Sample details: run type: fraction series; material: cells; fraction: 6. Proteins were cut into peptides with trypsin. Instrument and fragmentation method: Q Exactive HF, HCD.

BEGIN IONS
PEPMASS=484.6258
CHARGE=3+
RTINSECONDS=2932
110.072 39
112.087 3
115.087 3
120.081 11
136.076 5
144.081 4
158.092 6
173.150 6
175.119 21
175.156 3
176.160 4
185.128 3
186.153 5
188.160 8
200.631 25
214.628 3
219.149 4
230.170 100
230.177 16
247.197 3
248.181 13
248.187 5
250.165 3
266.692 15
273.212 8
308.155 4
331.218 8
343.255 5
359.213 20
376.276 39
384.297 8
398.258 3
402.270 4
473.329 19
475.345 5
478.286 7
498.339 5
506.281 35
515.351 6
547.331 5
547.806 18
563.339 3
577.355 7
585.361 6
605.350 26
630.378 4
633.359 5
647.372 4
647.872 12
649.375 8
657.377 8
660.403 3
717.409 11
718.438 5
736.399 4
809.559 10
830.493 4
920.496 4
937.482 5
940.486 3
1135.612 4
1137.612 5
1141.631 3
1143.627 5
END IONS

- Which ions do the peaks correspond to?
  376.276 y1 | 266.692 y2 2+ | 547.331 y7 2+ | 359.213 b1 | 506.281 b2 | 605.350 b3 | 718.438 b4 | 920.496 b6 | 515.351 y2-NH3 | 630.378 y3-NH3 | 717.409 y4-NH3 | 830.493 y5-NH3 | 331.218 a1 | 478.286 a2 | 577.355 a3 | 112.087 R-NH3 immonium | 120.081 F immonium | 230.170 intact tag

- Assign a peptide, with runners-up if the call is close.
  [TMT6plex]-EFVISDRK[TMT6plex]
Certainty: 99%
Also possible: none found

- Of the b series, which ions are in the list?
  b1, b2, b3, b4 and b6.

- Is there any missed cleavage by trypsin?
  1, after R7.

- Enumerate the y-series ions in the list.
  y1, y2 and y7.

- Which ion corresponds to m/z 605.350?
  m/z 605.350 is due to b3, that is, the first 3 residues (EFV), charge 1+.